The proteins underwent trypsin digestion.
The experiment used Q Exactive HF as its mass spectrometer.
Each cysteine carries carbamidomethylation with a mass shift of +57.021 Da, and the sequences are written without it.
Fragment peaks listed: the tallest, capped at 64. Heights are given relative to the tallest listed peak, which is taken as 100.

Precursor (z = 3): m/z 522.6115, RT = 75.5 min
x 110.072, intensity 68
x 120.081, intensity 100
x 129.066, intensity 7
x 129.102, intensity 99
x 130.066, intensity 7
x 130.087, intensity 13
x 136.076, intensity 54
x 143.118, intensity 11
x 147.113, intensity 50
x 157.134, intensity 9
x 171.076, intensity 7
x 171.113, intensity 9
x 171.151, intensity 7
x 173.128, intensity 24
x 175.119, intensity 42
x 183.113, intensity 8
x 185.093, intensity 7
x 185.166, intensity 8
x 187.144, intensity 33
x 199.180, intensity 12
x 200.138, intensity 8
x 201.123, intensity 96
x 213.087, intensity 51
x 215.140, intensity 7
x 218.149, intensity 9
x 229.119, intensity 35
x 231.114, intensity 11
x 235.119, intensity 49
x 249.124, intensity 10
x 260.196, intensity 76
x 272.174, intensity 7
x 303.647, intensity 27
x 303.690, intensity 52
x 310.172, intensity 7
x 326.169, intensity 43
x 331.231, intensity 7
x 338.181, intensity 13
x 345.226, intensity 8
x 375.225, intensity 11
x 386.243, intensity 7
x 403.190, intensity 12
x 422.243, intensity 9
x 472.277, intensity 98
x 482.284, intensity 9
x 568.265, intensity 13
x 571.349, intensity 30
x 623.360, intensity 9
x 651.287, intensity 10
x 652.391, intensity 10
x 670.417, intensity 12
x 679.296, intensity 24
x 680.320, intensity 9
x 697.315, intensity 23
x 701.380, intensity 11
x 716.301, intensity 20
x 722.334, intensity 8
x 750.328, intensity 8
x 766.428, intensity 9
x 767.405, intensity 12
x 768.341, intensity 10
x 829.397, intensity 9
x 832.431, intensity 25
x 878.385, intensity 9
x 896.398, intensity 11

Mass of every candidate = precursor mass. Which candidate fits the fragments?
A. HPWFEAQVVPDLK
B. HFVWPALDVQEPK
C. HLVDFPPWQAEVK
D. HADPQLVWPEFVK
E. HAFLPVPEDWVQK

Answer: A

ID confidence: very likely
Peak labels: 110.072: imm H | 120.081: imm F | 129.102: y1-H2O | 130.087: y1-NH3 | 147.113: y1 | 185.093: internal PD-CO | 201.123: internal DL-CO | 213.087: internal PD | 229.119: internal DL | 235.119: b2 | 260.196: y2 | 326.169: internal PDL | 375.225: y3 | 403.190: b3-H2O | 472.277: y4 | 568.265: b4 | 571.349: y5 | 652.391: y6-H2O | 670.417: y6 | 679.296: b5-H2O | 697.315: b5 | 750.328: b6-H2O | 768.341: b6 | 878.385: b7-H2O | 896.398: b7